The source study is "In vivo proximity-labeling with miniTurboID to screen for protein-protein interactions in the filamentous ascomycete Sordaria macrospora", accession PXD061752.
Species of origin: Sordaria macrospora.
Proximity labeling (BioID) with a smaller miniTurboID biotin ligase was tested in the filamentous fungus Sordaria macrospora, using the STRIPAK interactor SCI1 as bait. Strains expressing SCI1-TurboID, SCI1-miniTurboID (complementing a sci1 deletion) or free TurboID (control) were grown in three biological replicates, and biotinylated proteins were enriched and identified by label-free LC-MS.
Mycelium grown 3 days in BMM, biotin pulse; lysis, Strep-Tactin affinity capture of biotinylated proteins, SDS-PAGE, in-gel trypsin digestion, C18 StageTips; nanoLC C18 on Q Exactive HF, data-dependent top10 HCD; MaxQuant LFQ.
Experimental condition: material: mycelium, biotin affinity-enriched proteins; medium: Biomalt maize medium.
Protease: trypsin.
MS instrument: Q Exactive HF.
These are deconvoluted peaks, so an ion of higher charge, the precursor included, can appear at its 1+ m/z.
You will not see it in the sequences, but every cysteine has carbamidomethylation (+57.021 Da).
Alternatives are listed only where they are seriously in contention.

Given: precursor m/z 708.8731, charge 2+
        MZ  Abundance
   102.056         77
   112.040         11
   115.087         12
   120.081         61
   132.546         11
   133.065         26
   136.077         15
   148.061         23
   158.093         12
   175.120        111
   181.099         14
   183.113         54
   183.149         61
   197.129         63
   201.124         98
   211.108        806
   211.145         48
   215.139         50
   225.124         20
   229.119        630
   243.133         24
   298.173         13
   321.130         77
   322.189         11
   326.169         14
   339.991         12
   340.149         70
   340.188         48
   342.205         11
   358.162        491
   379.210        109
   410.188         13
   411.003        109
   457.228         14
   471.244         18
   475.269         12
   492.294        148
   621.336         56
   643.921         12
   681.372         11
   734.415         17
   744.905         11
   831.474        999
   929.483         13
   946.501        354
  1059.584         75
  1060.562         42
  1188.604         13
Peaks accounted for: [(175.120, "y1 +R"), (322.189, "y2 +F"), (379.210, "y3 +G"), (492.294, "y4 +L"), (621.336, "y5 +E"), (734.415, "y6 +L"), (831.474, "y7 +P"), (946.501, "y8 +D"), (1059.584, "y9 +I"), (229.119, "b2 +(ac)-SV"), (358.162, "b3 +E"), (471.244, "b4 +I"), (158.093, "y1-NH3"), (475.269, "y4-NH3"), (929.483, "y8-NH3"), (211.108, "b2-H2O"), (340.149, "b3-H2O"), (102.056, "a1"), (201.124, "a2"), (183.149, "int PL-CO"), (211.145, "int PL"), (215.139, "int EI-CO"), (225.124, "int EI-H2O"), (243.133, "int EI"), (326.169, "int IDP"), (340.188, "int PLE"), (342.205, "int VEI"), (457.228, "int VEID"), (120.081, "imm F")]
Proposed peptides:
#1 (ac)-SVEIDPLELGFR (0.99)
Monoisotopic mass: 1415.7296 Da
Share of listed intensity explained: 89%
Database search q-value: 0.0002
Protein's organism: Sordaria macrospora
Neutral mass: 1415.732 Da
Residues the ladder does not order: S1-V2